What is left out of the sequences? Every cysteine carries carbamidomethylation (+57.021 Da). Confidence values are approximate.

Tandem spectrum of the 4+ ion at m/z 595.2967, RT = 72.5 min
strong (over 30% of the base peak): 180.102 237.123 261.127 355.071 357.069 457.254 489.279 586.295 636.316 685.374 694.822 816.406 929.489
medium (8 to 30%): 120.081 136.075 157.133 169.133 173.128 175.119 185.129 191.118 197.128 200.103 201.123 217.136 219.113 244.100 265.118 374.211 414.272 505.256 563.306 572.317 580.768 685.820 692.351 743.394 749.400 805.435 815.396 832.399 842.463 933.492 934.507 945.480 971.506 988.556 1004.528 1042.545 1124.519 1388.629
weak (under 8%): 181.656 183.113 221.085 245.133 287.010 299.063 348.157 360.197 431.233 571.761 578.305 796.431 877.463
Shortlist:
* TYLKDHDTEGLDIQIM(+15.99)SQVR	90%
Modifications: oxidation on M16; Theoretical neutral mass: 2377.1584 Da; Error: -0.3 ppm; Explained intensity: 27%; Bonds covered: 8 of 19; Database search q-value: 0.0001; From protein: Isocitrate dehydrogenase [NADP] 2 (icd-2, O53611); Protein positions: 507-526; Protein's organism: Mycobacterium tuberculosis
What each peak is:
Imm-Y 136.075
y1 175.119
a2 237.123
b2 265.118
b3-H2O 360.197
y4 489.279
b10-H2O 2+ 571.761
y5-CH4SO 572.317
b10 2+ 580.768
y5 636.316
b12-H2O 2+ 685.820
b12 2+ 694.822
y6 749.400
b14 2+ 815.396
y7 877.463
b12 1388.629
Further peaks fit a co-eluting peptide: AIAQLNFANAR (2+), giving b2 185.129, y5 578.305, y6 692.351, y7 805.435, y8 933.492, y9 1004.528

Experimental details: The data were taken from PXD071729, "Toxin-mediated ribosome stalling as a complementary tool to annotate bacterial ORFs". The sample originates from Mycobacterium tuberculosis H37Rv. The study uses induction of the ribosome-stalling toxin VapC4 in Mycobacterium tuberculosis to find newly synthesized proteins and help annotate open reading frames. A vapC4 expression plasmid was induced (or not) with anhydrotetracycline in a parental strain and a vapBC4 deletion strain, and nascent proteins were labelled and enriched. The proteins had been digested by trypsin. Recorded on Orbitrap Eclipse.